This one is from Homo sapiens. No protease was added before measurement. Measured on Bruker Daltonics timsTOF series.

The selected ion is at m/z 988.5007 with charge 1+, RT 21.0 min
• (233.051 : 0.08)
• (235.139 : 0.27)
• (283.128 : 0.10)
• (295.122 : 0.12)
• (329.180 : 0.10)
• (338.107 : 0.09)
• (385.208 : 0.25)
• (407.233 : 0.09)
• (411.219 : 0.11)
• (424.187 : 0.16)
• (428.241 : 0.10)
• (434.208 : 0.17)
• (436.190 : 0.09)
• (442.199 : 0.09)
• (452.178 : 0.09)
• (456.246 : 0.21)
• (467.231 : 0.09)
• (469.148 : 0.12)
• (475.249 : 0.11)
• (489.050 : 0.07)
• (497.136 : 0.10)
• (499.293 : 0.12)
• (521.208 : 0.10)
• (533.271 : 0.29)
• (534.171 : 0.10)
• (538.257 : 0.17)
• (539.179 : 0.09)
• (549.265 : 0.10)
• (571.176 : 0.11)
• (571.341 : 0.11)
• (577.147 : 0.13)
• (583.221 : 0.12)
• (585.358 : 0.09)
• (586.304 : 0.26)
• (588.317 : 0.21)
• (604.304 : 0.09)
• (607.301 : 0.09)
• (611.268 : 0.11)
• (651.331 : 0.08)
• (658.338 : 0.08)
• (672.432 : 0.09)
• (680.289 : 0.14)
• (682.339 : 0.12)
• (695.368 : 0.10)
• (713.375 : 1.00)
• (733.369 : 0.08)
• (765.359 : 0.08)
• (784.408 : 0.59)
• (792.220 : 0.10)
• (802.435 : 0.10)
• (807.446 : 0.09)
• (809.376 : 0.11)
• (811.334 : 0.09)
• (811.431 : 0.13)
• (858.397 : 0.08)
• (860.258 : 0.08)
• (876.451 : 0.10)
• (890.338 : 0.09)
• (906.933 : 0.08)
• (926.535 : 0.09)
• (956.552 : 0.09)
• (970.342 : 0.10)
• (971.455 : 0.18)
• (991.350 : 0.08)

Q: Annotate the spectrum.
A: 533.27: y4, 604.30: y5 +A, 802.44: y7 +VV, 385.21: b4, 456.25: b5 +A, 713.38: b7 +KE, 784.41: b8 +A, 586.30: y5-18, 695.37: b7-18, 428.24: a5, 971.46: parent-17, 329.18: int AKE

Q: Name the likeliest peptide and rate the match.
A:
* DAVVAKEAW: 0.99

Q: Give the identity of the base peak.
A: At m/z 713.375: b7, corresponding to the first 7 residues (DAVVAKE), charge 1+.

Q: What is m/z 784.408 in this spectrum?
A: Identity of m/z 784.408: b8 - the first 8 residues (DAVVAKEA), charge 1+.

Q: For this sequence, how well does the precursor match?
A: -9.2 ppm, based on a calculated m/z of 988.5098.

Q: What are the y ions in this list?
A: y4, y5 and y7.